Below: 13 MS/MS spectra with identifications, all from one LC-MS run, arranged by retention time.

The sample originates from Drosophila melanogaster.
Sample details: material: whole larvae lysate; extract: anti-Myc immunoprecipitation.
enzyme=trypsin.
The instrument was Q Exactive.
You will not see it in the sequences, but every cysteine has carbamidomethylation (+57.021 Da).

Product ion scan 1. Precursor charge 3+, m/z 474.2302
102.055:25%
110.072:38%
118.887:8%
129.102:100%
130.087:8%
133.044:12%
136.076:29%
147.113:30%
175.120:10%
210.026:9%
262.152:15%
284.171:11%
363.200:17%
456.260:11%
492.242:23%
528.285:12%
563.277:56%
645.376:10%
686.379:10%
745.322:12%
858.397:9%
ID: GRGLSGNSEAETSR, probable
Measured neutral mass: 1419.669 Da
Annotated peaks: 563.277 -> y5; 102.055 -> immonium E; 492.242 -> y4; 363.200 -> y3; 262.152 -> y2; 528.285 -> b6; 175.120 -> y1; 858.397 -> b9

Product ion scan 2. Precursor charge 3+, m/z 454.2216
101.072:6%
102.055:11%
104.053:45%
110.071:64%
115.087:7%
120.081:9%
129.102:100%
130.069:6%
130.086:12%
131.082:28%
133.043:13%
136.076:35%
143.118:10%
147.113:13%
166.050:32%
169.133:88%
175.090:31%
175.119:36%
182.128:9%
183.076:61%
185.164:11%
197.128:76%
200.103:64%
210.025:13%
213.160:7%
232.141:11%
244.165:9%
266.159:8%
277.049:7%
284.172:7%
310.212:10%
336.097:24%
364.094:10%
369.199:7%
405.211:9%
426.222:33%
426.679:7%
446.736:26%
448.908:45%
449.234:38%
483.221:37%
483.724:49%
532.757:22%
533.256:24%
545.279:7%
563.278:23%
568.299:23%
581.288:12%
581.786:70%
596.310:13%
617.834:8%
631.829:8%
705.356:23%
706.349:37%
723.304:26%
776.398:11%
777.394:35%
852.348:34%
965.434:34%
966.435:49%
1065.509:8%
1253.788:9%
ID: AQPVIECHGHGR, secure
Measured neutral mass: 1359.643 Da
Annotated peaks: 110.071 -> immonium H; 200.103 -> b2; 183.076 -> b2-NH3; 483.221 -> y8^2+; 175.119 -> y1; 965.434 -> y8; 852.348 -> y7; 426.222 -> y4; 723.304 -> y6; 533.256 -> y9^2+ iso1; 563.278 -> y5; 532.757 -> y9^2+; 133.043 -> immonium C(cam); 581.288 -> y10^2+; 102.055 -> immonium E; 232.141 -> y2; 310.212 -> internal PVI; 369.199 -> y3; 426.679 -> y7^2+; 101.072 -> immonium Q

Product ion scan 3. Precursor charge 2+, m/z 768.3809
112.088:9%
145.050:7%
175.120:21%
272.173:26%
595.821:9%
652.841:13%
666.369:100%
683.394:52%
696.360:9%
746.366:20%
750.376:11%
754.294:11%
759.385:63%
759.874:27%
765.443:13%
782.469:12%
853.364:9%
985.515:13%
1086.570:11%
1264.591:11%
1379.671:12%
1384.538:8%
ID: SGSGGSTGYVPTGRPR, probable
Measured neutral mass: 1534.747 Da
Annotated peaks: 666.369 -> y6-NH3; 759.385 -> precursor-H2O^2+; 683.394 -> y6; 759.874 -> precursor-NH3^2+; 272.173 -> y2; 175.120 -> y1; 765.443 -> y7-NH3; 985.515 -> y9-NH3; 652.841 -> y13^2+; 782.469 -> y7; 754.294 -> b9; 1264.591 -> b14; 1086.570 -> y10-NH3; 112.088 -> immonium R-NH3; 853.364 -> b10; 595.821 -> y11^2+; 696.360 -> y14^2+

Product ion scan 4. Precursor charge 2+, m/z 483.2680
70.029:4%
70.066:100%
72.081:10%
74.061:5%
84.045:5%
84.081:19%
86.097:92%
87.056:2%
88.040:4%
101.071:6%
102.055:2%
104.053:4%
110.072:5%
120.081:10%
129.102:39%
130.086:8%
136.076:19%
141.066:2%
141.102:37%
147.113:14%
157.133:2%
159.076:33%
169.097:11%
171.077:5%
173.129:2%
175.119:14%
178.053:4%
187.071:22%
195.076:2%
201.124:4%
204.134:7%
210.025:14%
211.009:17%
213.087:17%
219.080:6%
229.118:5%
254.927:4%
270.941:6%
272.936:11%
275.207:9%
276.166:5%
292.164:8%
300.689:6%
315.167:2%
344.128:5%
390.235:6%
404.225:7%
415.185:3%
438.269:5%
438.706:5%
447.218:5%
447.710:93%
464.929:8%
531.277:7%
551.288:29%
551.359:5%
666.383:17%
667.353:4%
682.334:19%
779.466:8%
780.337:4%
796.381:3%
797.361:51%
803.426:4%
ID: DALDLYKK, secure
Measured neutral mass: 964.521 Da
Annotated peaks: 86.097 -> immonium L/I; 129.102 -> y1-H2O; 159.076 -> a2; 187.071 -> b2; 84.081 -> immonium K-NH3; 136.076 -> immonium Y; 666.383 -> y5; 147.113 -> y1; 275.207 -> y2; 130.086 -> y1-NH3; 779.466 -> y6; 390.235 -> y6^2+; 438.269 -> y3; 551.359 -> y4; 88.040 -> a1; 415.185 -> b4

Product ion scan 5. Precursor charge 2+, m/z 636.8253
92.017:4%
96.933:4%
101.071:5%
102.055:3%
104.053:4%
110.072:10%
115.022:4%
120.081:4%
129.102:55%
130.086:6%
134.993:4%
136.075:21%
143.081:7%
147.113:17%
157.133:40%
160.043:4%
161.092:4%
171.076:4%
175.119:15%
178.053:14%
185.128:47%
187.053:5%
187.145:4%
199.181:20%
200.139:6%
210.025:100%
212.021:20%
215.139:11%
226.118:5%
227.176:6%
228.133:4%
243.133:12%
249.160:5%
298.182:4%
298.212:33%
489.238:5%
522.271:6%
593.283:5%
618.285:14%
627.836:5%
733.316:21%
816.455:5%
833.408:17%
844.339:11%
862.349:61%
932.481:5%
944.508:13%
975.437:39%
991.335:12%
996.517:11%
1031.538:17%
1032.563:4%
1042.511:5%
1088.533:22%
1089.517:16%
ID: AILIEDEGEQR, secure
Measured neutral mass: 1271.636 Da
Annotated peaks: 862.349 -> y7; 185.128 -> b2; 157.133 -> a2; 975.437 -> y8; 298.212 -> b3; 1088.533 -> y9; 733.316 -> y6; 175.119 -> y1; 618.285 -> y5; 844.339 -> y7-H2O; 101.071 -> immonium Q; 489.238 -> y4; 102.055 -> immonium E

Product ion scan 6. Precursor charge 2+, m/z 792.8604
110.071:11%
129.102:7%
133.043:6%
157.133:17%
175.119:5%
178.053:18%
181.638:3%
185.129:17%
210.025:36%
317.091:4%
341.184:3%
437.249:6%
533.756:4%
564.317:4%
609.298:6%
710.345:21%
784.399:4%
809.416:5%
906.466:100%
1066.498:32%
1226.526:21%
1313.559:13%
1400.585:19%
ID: ALSSCCPVTGDVYR, secure
Measured neutral mass: 1583.706 Da
Annotated peaks: 906.466 -> y8; 1066.498 -> y9; 710.345 -> y6; 1226.526 -> y10; 1400.585 -> y12; 185.129 -> b2; 157.133 -> a2; 1313.559 -> y11; 437.249 -> y3; 609.298 -> y5; 133.043 -> immonium C(cam); 175.119 -> y1; 809.416 -> y7; 533.756 -> y9^2+; 341.184 -> b4-H2O

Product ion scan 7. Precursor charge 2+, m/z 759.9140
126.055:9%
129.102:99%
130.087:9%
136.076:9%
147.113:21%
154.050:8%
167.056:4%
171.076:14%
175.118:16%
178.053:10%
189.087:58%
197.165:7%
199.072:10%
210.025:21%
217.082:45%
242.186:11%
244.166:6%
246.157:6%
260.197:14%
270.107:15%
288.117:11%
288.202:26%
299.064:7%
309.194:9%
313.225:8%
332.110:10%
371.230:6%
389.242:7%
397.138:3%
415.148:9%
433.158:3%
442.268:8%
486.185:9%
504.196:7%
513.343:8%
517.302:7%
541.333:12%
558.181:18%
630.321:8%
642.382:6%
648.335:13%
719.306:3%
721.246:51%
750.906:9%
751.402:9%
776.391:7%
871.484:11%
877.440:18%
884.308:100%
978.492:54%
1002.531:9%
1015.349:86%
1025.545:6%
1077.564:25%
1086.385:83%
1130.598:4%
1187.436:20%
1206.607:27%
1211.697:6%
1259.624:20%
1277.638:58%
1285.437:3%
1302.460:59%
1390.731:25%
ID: KLAEVTTQMQEIK, secure
Measured neutral mass: 1517.813 Da
Annotated peaks: 129.102 -> y1-H2O; 1277.638 -> y11; 978.492 -> y8; 1206.607 -> y10; 1390.731 -> y12; 1077.564 -> y9; 147.113 -> y1; 1259.624 -> b11; 877.440 -> y7; 260.197 -> y2; 648.335 -> y5; 541.333 -> b5; 242.186 -> b2; 871.484 -> b8; 751.402 -> precursor-NH3^2+; 1002.531 -> b9; 130.087 -> y1-NH3; 750.906 -> precursor-H2O^2+; 442.268 -> b4; 630.321 -> b11^2+; 513.343 -> a5; 313.225 -> b3; 776.391 -> y6; 389.242 -> y3; 517.302 -> y4; 642.382 -> b6; 371.230 -> y3-H2O; 1130.598 -> b10

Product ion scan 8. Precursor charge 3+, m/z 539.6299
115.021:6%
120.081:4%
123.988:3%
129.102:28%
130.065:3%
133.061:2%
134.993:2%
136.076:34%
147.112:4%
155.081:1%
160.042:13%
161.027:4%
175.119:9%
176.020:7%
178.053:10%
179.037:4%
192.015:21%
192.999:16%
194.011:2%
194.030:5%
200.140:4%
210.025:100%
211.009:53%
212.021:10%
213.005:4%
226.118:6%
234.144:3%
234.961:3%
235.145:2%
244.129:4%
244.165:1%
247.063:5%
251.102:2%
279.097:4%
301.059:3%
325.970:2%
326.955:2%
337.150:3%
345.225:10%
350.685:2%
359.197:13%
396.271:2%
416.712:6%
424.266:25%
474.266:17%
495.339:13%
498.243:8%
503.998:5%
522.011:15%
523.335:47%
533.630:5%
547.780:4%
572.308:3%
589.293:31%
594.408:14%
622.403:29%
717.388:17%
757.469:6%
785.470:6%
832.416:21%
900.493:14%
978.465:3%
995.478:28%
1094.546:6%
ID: RGPLVVYDKDEGLR, secure
Measured neutral mass: 1615.868 Da
Annotated peaks: 523.335 -> b5; 136.076 -> immonium Y; 589.293 -> y5; 622.403 -> b6; 995.478 -> y8; 424.266 -> b4; 832.416 -> y7; 717.388 -> y6; 474.266 -> y4; 594.408 -> a6; 900.493 -> b8; 495.339 -> a5; 359.197 -> y6^2+; 345.225 -> y3; 175.119 -> y1; 498.243 -> y8^2+; 416.712 -> y7^2+; 785.470 -> b7; 1094.546 -> y9; 757.469 -> a7; 533.630 -> precursor-H2O^3+; 547.780 -> y9^2+; 244.129 -> internal DK; 279.097 -> internal YD; 572.308 -> b10^2+; 396.271 -> a4; 251.102 -> internal YD-CO; 350.685 -> y6-NH3^2+; 155.081 -> internal GP

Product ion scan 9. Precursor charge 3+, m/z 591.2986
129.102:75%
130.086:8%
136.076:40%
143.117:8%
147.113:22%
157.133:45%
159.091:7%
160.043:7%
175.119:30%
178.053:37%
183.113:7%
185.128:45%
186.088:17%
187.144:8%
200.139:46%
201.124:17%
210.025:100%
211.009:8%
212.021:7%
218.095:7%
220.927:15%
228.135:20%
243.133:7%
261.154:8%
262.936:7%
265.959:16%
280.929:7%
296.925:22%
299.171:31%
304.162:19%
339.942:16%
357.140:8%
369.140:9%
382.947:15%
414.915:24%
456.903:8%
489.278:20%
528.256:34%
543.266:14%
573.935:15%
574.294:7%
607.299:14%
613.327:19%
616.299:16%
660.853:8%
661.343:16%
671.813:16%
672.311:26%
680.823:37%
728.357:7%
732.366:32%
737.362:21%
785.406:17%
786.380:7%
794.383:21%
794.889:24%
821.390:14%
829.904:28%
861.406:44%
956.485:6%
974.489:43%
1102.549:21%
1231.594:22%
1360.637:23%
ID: IANLEEQLENEGKER, secure
Measured neutral mass: 1770.874 Da
Annotated peaks: 200.139 -> internal NL-CO; 157.133 -> a2; 185.128 -> b2; 861.406 -> y7; 974.489 -> y8; 680.823 -> y11^2+; 732.366 -> y6; 299.171 -> b3; 175.119 -> y1; 829.904 -> y14^2+; 672.311 -> y11-NH3^2+; 794.889 -> y13^2+ iso1; 1360.637 -> y11; 1231.594 -> y10; 794.383 -> y13^2+; 737.362 -> y12^2+; 1102.549 -> y9; 228.135 -> internal NL; 489.278 -> y4; 304.162 -> y2; 186.088 -> internal AN; 671.813 -> y11-H2O^2+; 616.299 -> y10^2+; 607.299 -> y10-H2O^2+; 543.266 -> y9-NH3^2+; 821.390 -> y14-NH3^2+; 243.133 -> internal LE; 728.357 -> y12-H2O^2+; 956.485 -> y8-H2O

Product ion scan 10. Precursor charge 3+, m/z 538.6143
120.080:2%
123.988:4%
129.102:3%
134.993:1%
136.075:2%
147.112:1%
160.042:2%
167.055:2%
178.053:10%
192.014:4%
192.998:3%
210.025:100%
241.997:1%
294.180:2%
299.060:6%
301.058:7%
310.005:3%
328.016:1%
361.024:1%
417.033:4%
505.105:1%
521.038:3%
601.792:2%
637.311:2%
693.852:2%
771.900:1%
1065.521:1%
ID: AGVLAHLEEERDFK, probable
Measured neutral mass: 1612.821 Da
Annotated peaks: 129.102 -> y1-H2O; 637.311 -> y10^2+; 294.180 -> y2; 601.792 -> y9^2+; 693.852 -> y11^2+; 120.080 -> immonium F; 771.900 -> y13^2+; 147.112 -> y1; 1065.521 -> y8

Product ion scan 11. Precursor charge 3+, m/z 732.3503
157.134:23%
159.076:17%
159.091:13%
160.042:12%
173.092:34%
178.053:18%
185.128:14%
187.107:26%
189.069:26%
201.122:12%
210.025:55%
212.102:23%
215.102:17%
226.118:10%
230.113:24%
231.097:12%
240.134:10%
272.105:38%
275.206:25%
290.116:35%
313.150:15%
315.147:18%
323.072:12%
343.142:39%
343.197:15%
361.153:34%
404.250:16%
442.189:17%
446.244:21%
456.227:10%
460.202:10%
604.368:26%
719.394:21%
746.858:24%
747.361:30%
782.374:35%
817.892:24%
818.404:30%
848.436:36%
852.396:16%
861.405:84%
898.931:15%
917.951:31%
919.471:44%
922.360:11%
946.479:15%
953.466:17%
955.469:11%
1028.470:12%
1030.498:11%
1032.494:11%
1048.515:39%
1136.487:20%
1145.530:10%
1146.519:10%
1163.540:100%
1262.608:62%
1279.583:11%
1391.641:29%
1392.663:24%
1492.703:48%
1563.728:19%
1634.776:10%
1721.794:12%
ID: MGTAISAATEVDEAEDSIEKK, secure
Measured neutral mass: 2194.029 Da
Annotated peaks: 1163.540 -> y10; 861.405 -> y16^2+; 1262.608 -> y11; 1492.703 -> y13; 919.471 -> y8; 1048.515 -> y9; 343.142 -> b4-H2O; 272.105 -> b3-H2O; 848.436 -> y7; 290.116 -> b3; 782.374 -> y14^2+; 173.092 -> internal TA; 361.153 -> b4; 917.951 -> y17^2+; 747.361 -> y13^2+ iso1; 1391.641 -> y12; 604.368 -> y5; 189.069 -> b2; 187.107 -> internal VD-CO; 275.206 -> y2; 230.113 -> internal GTA; 817.892 -> y15^2+; 746.858 -> y13^2+; 212.102 -> internal GTA-H2O; 157.134 -> internal AI-CO; 719.394 -> y6; 1563.728 -> y14; 953.466 -> y18^2+; 215.102 -> internal VD; 159.076 -> internal GT; 852.396 -> y16-H2O^2+; 404.250 -> y3; 343.197 -> internal GTAI; 185.128 -> internal AI; 201.122 -> internal IS; 1721.794 -> y16; 231.097 -> internal TE; 1032.494 -> b11; 1030.498 -> y9-H2O; 1145.530 -> y10-H2O; 1634.776 -> y15; 456.227 -> b5-H2O; 1146.519 -> y10-NH3

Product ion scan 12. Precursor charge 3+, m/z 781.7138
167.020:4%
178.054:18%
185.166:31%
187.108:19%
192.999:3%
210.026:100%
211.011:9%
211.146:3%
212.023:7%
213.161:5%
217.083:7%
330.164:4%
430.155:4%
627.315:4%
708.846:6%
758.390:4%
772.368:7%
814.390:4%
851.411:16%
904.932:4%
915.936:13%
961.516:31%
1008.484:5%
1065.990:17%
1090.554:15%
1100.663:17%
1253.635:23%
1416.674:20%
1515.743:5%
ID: LVDANEADVYYEPEKTIMSR, probable
Measured neutral mass: 2342.120 Da
Annotated peaks: 961.516 -> y8; 185.166 -> a2; 1253.635 -> y10; 1416.674 -> y11; 1065.990 -> y18^2+; 851.411 -> y14^2+; 1090.554 -> y9; 915.936 -> y15^2+; 708.846 -> y11^2+; 213.161 -> b2; 1008.484 -> y17^2+; 1515.743 -> y12; 758.390 -> y12^2+; 430.155 -> internal DANE; 627.315 -> y10^2+

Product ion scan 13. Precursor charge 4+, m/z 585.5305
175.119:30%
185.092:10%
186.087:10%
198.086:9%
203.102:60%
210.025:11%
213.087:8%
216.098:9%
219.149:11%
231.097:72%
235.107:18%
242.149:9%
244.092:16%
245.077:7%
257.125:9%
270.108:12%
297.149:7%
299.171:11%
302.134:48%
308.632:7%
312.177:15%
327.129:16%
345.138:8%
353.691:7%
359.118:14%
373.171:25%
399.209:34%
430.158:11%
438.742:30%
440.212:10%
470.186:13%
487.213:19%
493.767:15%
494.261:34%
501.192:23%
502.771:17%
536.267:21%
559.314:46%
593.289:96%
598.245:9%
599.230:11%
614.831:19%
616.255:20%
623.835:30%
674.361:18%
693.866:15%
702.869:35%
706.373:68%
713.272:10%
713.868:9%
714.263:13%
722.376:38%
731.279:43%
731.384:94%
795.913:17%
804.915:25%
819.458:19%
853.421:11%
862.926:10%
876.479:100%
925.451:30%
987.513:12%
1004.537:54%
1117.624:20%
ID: TEAANEDFGGTELQGLLGHSHR, secure
Measured neutral mass: 2338.093 Da
Annotated peaks: 876.479 -> y8; 593.289 -> y5; 731.384 -> y14^2+; 231.097 -> b2; 706.373 -> y6; 203.102 -> a2; 1004.537 -> y9; 302.134 -> b3; 559.314 -> y10^2+; 731.279 -> b7; 722.376 -> y14-H2O^2+; 702.869 -> y13^2+; 399.209 -> y3; 494.261 -> y9-NH3^2+; 438.742 -> y8^2+; 175.119 -> y1; 623.835 -> y11^2+; 804.915 -> y15^2+; 373.171 -> b4; 536.267 -> y4; 1117.624 -> y10; 616.255 -> b6; 614.831 -> y11-H2O^2+; 487.213 -> b5; 819.458 -> y7; 674.361 -> y12^2+; 795.913 -> y15-H2O^2+; 502.771 -> y9^2+; 244.092 -> internal NE; 493.767 -> y9-H2O^2+; 312.177 -> y2; 693.866 -> y13-H2O^2+; 359.118 -> internal NED; 714.263 -> b7-NH3; 470.186 -> b5-NH3; 987.513 -> y9-NH3; 430.158 -> internal ANED; 599.230 -> b6-NH3; 299.171 -> internal LQG; 853.421 -> y16-H2O^2+; 713.272 -> b7-H2O; 186.087 -> internal AN; 257.125 -> internal AAN; 598.245 -> b6-H2O; 242.149 -> internal LQ; 198.086 -> internal GGT-H2O; 216.098 -> internal GGT; 345.138 -> internal GGTE; 213.087 -> b2-H2O; 297.149 -> y5^2+; 353.691 -> y6^2+; 245.077 -> internal ED